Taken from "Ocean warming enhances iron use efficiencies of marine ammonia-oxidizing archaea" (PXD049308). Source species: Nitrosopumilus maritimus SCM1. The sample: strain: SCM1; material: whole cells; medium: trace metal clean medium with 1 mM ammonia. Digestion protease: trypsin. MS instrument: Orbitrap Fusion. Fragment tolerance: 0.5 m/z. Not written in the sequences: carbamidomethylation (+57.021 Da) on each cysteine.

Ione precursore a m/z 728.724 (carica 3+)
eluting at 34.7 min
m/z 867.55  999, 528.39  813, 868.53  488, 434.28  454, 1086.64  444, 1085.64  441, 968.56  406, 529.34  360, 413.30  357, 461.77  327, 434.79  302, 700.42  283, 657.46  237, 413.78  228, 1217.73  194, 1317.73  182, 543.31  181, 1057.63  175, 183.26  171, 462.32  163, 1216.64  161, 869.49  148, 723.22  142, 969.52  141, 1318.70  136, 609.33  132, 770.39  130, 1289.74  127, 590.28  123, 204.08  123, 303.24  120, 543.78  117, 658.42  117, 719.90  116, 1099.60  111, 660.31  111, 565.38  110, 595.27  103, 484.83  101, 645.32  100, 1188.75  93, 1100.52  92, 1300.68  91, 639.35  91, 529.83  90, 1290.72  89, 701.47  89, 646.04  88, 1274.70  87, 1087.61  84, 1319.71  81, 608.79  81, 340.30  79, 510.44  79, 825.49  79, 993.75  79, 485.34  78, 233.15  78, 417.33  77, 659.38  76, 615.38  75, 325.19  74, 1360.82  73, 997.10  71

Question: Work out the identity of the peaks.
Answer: {"y2": 204.08, "y3": 303.24, "y5": 528.39, "y6": 657.46, "y7": 770.39, "y8": 867.55, "y8^2": 434.28, "y9": 968.56, "y9^2": 484.83, "y10": 1099.60, "b3": 417.33, "b5": 615.38, "b7": 825.49, "b8^2": 461.77, "b9": 1085.64, "b9^2": 543.31, "b10": 1216.64, "b10^2": 608.79, "b11": 1317.73, "y5-H2O": 510.44, "y6-H2O": 639.35, "y13-H2O^2": 719.90, "b11-NH3": 1300.68, "a2": 233.15, "y4-H2O or b7^2": 413.30, "y5 iso1": 529.34, "y6 iso1": 658.42, "y8 iso1": 868.53, "y9 iso1": 969.52, "y10 iso1": 1100.52, "b11 iso1": 1318.70}

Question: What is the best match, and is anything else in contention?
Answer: YPRPTLPPYMTPIEPQVGK (near certain)

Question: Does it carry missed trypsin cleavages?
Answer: None present.